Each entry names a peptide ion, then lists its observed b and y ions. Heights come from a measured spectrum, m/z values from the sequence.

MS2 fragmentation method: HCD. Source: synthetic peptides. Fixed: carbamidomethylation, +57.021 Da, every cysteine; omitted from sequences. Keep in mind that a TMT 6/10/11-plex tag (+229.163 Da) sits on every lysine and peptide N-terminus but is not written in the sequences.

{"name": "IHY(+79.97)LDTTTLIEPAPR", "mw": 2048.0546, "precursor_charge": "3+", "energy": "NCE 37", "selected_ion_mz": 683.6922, "mzs": [175.119, 240.660, 272.172, 343.254, 362.175, 418.717, 440.262, 476.231, 480.313, 526.754, 569.304, 627.802, 682.388, 723.343, 795.472, 836.427, 951.454, 997.568, 1052.502, 1213.642], "intensities": [0.170, 0.050, 0.100, 0.170, 0.380, 0.200, 1.000, 0.680, 0.400, 0.230, 0.290, 0.130, 0.550, 0.150, 0.260, 0.080, 0.150, 0.100, 0.090, 0.070], "label": ["y1", "b2^2", "y2", "b1", "b3^2", "b4^2", "y4", "b5^2", "b2", "b6^2", "y5", "b8^2", "y6", "b3", "y7", "b4", "b5", "y9", "b6", "y11"]}

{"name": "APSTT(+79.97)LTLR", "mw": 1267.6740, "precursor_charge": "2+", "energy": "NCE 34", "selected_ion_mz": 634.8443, "mzs": [175.119, 288.203, 301.207, 389.251, 502.335, 586.340], "intensities": [0.090, 0.020, 0.160, 0.020, 0.060, 1.000], "label": ["y1", "y2", "b1", "y3", "y4", "b4"]}

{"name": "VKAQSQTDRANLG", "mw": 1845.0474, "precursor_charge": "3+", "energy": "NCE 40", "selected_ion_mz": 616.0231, "mzs": [189.123, 329.239, 343.752, 379.270, 443.300, 486.816, 530.305, 550.845, 601.369, 645.331, 658.882, 686.497, 746.379, 759.415, 829.473, 874.438, 961.470, 1089.528, 1160.565], "intensities": [0.170, 0.470, 0.360, 0.270, 0.720, 0.390, 1.000, 0.400, 0.310, 0.090, 0.910, 0.080, 0.210, 0.520, 0.130, 0.130, 0.440, 0.080, 0.270], "label": ["y2", "b1", "b2^2", "b3^2", "b4^2", "b5^2", "y5", "b6^2", "b7^2", "y6", "b8^2", "b2", "y7", "y12^2", "b11^2", "y8", "y9", "y10", "y11"]}

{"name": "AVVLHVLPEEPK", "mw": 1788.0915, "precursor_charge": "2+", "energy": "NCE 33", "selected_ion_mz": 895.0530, "mzs": [301.207, 376.276, 400.276, 473.328, 499.344, 589.343, 602.371, 612.428, 749.487, 828.466, 848.556, 941.551, 961.640, 1040.619, 1177.678, 1187.735, 1290.762, 1316.778], "intensities": [0.220, 0.450, 0.410, 0.880, 0.560, 0.060, 0.120, 0.630, 0.540, 1.000, 0.510, 0.440, 0.420, 0.190, 0.230, 0.070, 0.160, 0.120], "label": ["b1", "y1", "b2", "y2", "b3", "y8^2", "y3", "b4", "b5", "y5", "b6", "y6", "b7", "y7", "y8", "b9", "y9", "b10"]}

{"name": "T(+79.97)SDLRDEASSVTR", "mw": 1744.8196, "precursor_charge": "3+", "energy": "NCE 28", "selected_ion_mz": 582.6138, "mzs": [175.119, 411.184, 441.718, 499.231, 510.757, 549.299, 563.753, 567.299, 613.243, 620.336, 668.329], "intensities": [0.030, 0.020, 0.020, 0.020, 0.010, 0.010, 0.020, 1.000, 0.230, 0.020, 0.020], "label": ["y1", "b1", "b5^2", "b6^2", "y9^2", "y5", "b7^2", "y10^2", "b3", "y6", "y12^2"]}

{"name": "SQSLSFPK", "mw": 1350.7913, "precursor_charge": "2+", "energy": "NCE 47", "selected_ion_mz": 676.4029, "mzs": [317.202, 376.276, 445.261, 473.328, 532.293, 620.397, 645.377, 707.429, 732.409, 820.513, 879.477, 907.545], "intensities": [0.580, 0.410, 0.440, 1.000, 0.640, 0.100, 0.330, 0.070, 0.330, 0.020, 0.030, 0.010], "label": ["b1", "y1", "b2", "y2", "b3", "y3", "b4", "y4", "b5", "y5", "b6", "y6"]}

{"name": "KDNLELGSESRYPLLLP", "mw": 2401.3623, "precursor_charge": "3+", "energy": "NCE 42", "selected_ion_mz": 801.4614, "mzs": [116.071, 229.155, 294.218, 351.731, 408.753, 465.295, 529.816, 586.358, 587.428, 614.869, 702.455, 722.906, 766.422, 816.498, 844.473, 958.572, 1031.073, 1058.625, 1087.615, 1231.668, 1344.752], "intensities": [1.000, 0.250, 0.110, 0.910, 0.600, 0.240, 0.980, 0.180, 0.190, 0.220, 0.250, 0.280, 0.110, 0.110, 0.200, 0.130, 0.210, 0.100, 0.140, 0.130, 0.120], "label": ["y1", "y2", "b1^2", "b2^2", "b3^2", "b4^2", "b5^2", "b6^2", "b1", "b7^2", "b2", "b9^2", "b10^2", "b3", "b11^2", "y8", "b14^2", "b5", "y9", "y11", "y12"]}

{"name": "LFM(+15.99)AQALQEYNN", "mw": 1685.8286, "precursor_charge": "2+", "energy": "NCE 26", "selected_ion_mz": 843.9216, "mzs": [133.061, 247.104, 343.254, 410.167, 490.323, 539.210, 637.358, 667.268, 708.395, 780.352, 836.454, 851.389, 907.491, 1020.575, 1148.634, 1277.676, 1440.740], "intensities": [0.067, 0.522, 0.033, 0.300, 0.044, 0.111, 0.100, 0.122, 0.089, 0.056, 0.411, 0.022, 0.744, 1.000, 0.600, 0.689, 0.356], "label": ["y1", "y2", "b1", "y3", "b2", "y4", "b3", "y5", "b4", "y6", "b5", "y7", "b6", "b7", "b8", "b9", "b10"]}

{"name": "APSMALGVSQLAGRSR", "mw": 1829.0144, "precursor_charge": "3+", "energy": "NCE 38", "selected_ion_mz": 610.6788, "mzs": [175.119, 262.151, 273.659, 301.207, 330.201, 394.230, 398.260, 418.252, 437.746, 475.274, 485.292, 487.281, 515.791, 546.311, 572.333, 607.852, 616.333, 659.395, 673.372, 687.370, 716.888, 765.414, 784.943, 787.453, 800.454, 828.459, 857.475, 874.485, 956.544, 973.554, 1030.575, 1043.576, 1143.659, 1171.634, 1214.696, 1345.737, 1432.769], "intensities": [0.300, 0.100, 0.040, 0.520, 0.050, 0.040, 0.040, 0.020, 0.110, 0.060, 0.390, 0.070, 0.070, 0.150, 0.060, 0.060, 0.710, 0.260, 0.050, 1.000, 0.060, 0.480, 0.020, 0.070, 0.230, 0.060, 0.990, 0.300, 0.130, 0.040, 0.140, 0.050, 0.070, 0.020, 0.040, 0.020, 0.020], "label": ["y1", "y2", "y5^2", "b1", "y6^2", "y7^2", "b2", "y3", "y8^2", "y4", "b3", "y9^2", "y10^2", "y5", "y11^2", "y12^2", "b4", "y6", "y13^2", "b5", "y14^2", "y15^2", "b14^2", "y7", "b6", "b15^2", "b7", "y8", "b8", "y9", "y10", "b9", "y11", "b10", "y12", "y13", "y14"]}

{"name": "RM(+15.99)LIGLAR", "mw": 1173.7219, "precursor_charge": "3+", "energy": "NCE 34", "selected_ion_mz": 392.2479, "mzs": [175.119, 180.124, 193.639, 246.156, 267.157, 323.699, 359.240, 408.752, 416.262, 465.294, 500.812, 529.346, 642.430], "intensities": [0.350, 0.010, 0.210, 0.100, 0.040, 0.020, 0.090, 0.060, 1.000, 0.080, 0.030, 0.210, 0.120], "label": ["y1", "y3^2", "b1^2", "y2", "b2^2", "b3^2", "y3", "b5^2", "y4", "b6^2", "b7^2", "y5", "y6"]}

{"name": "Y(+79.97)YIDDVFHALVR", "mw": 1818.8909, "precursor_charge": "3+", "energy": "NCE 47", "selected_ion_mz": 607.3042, "mzs": [175.119, 274.187, 298.187, 371.722, 387.271, 421.256, 458.309, 473.200, 595.367, 636.263, 742.436, 749.347, 841.504, 864.374, 956.531, 979.401, 1071.558, 1078.470, 1225.538], "intensities": [0.690, 0.120, 0.250, 0.010, 0.260, 0.070, 0.850, 1.000, 0.490, 0.670, 0.190, 0.210, 0.040, 0.350, 0.020, 0.690, 0.020, 0.050, 0.020], "label": ["y1", "y2", "y5^2", "y6^2", "y3", "y7^2", "y4", "b1", "y5", "b2", "y6", "b3", "y7", "b4", "y8", "b5", "y9", "b6", "b7"]}

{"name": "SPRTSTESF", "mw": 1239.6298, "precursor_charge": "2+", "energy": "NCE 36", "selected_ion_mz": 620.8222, "mzs": [166.086, 253.118, 317.202, 336.206, 379.722, 382.161, 430.245, 494.767, 538.283, 570.356, 671.288, 758.436, 827.389, 859.484, 924.442, 988.526, 1075.558], "intensities": [0.510, 0.520, 0.380, 0.060, 0.060, 0.030, 0.110, 1.000, 0.610, 0.030, 0.020, 0.020, 0.020, 0.040, 0.460, 0.110, 0.040], "label": ["y1", "y2", "b1", "b4^2", "b5^2", "y3", "b6^2", "b7^2", "b8^2", "b3", "y6", "b5", "y7", "b6", "y8", "b7", "b8"]}

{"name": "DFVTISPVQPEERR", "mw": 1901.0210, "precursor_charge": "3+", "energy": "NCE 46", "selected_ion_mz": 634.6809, "mzs": [166.114, 175.119, 230.635, 331.220, 343.683, 345.197, 460.263, 492.266, 505.773, 549.289, 589.305, 591.334, 656.354, 686.358, 692.382, 805.466, 814.417, 892.498, 913.485, 1010.538, 1097.570], "intensities": [0.120, 0.700, 0.050, 0.070, 0.070, 0.630, 0.050, 1.000, 0.030, 0.020, 0.020, 0.960, 0.010, 0.130, 0.860, 0.140, 0.020, 0.120, 0.020, 0.030, 0.010], "label": ["y2^2", "y1", "y3^2", "y2", "y5^2", "b1", "y3", "b2", "y8^2", "y9^2", "y4", "b3", "y11^2", "y5", "b4", "b5", "y6", "b6", "y7", "y8", "y9"]}

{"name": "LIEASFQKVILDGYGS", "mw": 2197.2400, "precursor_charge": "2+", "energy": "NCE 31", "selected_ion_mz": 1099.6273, "mzs": [343.254, 456.338, 585.381, 611.267, 656.418, 688.421, 737.955, 743.450, 794.497, 851.039, 890.518, 908.553, 937.064, 1018.577, 1047.106, 1180.677, 1308.736, 1375.835, 1455.804, 1474.903, 1542.837, 1587.987, 1613.874, 1742.916, 1856.000], "intensities": [0.120, 0.090, 0.100, 0.020, 0.060, 0.130, 0.270, 0.040, 0.380, 0.300, 0.030, 1.000, 0.190, 0.330, 0.170, 0.040, 0.020, 0.030, 0.020, 0.040, 0.030, 0.030, 0.040, 0.030, 0.020], "label": ["b1", "b2", "b3", "y6", "b4", "b8^2", "b9^2", "b5", "b10^2", "b11^2", "b6", "b12^2", "b13^2", "b7", "b15^2", "y9", "y10", "b8", "y11", "b9", "y12", "b10", "y13", "y14", "y15"]}